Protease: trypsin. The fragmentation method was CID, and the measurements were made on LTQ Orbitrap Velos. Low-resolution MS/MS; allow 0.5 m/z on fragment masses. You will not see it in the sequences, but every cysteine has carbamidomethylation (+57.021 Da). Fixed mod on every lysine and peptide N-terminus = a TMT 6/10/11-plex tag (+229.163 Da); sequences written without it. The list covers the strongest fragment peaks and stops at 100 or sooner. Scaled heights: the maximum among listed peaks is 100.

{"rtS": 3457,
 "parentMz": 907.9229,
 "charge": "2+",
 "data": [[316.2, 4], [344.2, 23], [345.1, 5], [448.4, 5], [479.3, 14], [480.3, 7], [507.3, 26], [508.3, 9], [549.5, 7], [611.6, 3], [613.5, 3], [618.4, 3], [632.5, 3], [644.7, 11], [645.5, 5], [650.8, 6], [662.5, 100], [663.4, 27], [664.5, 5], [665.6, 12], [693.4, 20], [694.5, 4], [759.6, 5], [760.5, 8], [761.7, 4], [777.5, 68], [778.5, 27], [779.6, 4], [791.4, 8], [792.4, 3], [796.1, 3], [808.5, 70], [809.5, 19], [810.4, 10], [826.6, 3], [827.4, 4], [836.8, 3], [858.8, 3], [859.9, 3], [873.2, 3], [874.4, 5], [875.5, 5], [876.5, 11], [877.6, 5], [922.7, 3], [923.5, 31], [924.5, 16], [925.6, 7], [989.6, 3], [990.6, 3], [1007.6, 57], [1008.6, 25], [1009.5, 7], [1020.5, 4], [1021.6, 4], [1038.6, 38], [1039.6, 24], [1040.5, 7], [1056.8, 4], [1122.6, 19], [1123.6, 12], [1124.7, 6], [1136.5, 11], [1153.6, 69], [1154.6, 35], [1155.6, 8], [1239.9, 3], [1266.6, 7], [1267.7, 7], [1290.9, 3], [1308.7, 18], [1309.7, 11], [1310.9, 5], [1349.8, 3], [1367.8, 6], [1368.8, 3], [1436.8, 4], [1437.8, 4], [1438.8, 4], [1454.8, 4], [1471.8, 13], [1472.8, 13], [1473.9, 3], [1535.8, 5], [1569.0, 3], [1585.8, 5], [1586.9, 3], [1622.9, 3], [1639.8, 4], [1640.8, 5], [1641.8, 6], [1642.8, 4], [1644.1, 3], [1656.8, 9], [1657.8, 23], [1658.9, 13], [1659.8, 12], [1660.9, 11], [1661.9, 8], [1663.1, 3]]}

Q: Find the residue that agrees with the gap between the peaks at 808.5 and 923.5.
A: For a gap of 115.0, the match is aspartate (D), with residue mass 115.0.

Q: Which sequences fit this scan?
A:
  NYWDDDDITSVSR (0.99)

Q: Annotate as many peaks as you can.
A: 316.2 a1, 344.2 b1 or y3-NH3, 448.4 y4, 479.3 a2, 507.3 b2, 508.3 b2 isotope, 549.5 y5, 662.5 y6, 663.4 y6 isotope, 665.6 a3, 693.4 b3, 694.5 b3 isotope, 760.5 y7-NH3, 777.5 y7, 778.5 y7 isotope, 791.4 b4-NH3, 792.4 b4-NH3 isotope, 808.5 b4, 809.5 b4 isotope, 874.4 y8-H2O, 923.5 b5, 924.5 b5 isotope, 989.6 y9-H2O, 990.6 y9-NH3, 1007.6 y9, 1008.6 y9 isotope, 1020.5 b6-H2O, 1021.6 b6-NH3, 1038.6 b6, 1039.6 b6 isotope, 1122.6 y10, 1123.6 y10 isotope, 1136.5 b7-NH3, 1153.6 b7, 1154.6 b7 isotope, 1266.6 b8, 1267.7 b8 isotope, 1308.7 y11, 1309.7 y11 isotope, 1367.8 b9, 1368.8 b9 isotope, 1436.8 b10-H2O, 1471.8 y12, 1472.8 y12 isotope, 1535.8 b11-H2O, 1640.8 b12, 1641.8 b12 isotope

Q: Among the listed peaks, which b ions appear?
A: b2, b3, b4, b5, b6, b7, b8, b9 and b12.

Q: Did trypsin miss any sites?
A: Zero missed sites.

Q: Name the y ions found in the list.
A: y4, y5, y6, y7, y9, y10, y11 and y12.